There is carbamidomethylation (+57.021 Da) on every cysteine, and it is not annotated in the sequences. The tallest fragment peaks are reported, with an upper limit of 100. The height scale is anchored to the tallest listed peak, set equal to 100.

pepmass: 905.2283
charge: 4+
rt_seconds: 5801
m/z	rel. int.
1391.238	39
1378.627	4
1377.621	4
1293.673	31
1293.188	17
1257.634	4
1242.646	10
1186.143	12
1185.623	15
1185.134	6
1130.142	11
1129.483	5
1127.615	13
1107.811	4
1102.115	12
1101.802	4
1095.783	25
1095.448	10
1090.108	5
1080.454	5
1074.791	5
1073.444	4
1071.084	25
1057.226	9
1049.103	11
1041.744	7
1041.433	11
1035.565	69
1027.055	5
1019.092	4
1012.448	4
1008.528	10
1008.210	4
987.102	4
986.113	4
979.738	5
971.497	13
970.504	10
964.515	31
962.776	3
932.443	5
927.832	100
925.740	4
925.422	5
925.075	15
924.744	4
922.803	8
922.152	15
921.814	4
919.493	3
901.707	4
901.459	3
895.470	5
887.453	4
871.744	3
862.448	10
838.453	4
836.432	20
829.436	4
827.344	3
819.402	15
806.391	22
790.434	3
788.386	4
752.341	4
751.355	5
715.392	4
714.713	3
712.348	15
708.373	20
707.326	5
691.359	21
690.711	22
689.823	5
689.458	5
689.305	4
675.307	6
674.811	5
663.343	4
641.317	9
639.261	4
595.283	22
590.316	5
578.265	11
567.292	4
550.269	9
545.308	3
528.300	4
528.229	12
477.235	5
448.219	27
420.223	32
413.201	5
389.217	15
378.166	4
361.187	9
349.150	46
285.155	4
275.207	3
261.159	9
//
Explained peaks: 275.207 (y2 +KK) | 689.458 (y6) | 1035.565 (y18(2+)) | 690.711 (y18(3+)) | 1071.084 (y19(2+) +A) | 1127.615 (y20(2+) +I) | 1185.134 (y21(2+) +D) | 790.434 (y21(3+)) | 1242.646 (y22(2+) +D) | 1293.188 (y23(2+) +T) | 895.470 (y24(3+) +V) | 1391.238 (y25(2+) +P) | 927.832 (y25(3+)) | 970.504 (y26(3+) +Q) | 1008.210 (y27(3+) +L) | 1057.226 (y28(3+) +F) | 349.150 (b3 +YAN) | 448.219 (b4 +V) | 595.283 (b5 +F) | 708.373 (b6 +L) | 836.432 (b7 +Q) | 862.448 (b23(3+)) | 1027.055 (y18-NH3(2+)) | 578.265 (b5-NH3) | 691.359 (b6-NH3) | 819.402 (b7-NH3) | 420.223 (a4) | 567.292 (a5) | 261.159 (int FL) | 285.155 (int ANV) | 361.187 (int NVF) | 389.217 (int FLQ) | 413.201 (int PVTD) | 528.229 (int PVTDD) | 641.317 (int PVTDDI)
Peptide call: YANVFLQPVTDDIAPGYHSIVQRPMDLSTIKK with an M+1 precursor
Match probability: 0.90
Modified residues: none
Elemental formula: C164H258N42O48S
Monoisotopic mass: 3615.8759 Da
Matched intensity: 57%
Protein: Bromodomain-containing protein 8 (BRD8, Q9H0E9)
Taxon: Homo sapiens
Neutral mass: 3616.884 Da (M+1 peak)

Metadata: The sample derives from Homo sapiens. The sample: strain: U2OS; treatment: hydroxyurea; time: 2 h; extract: His10-SUMO-2 conjugate purification (denaturing). The protease here was trypsin. Dissociation method: HCD.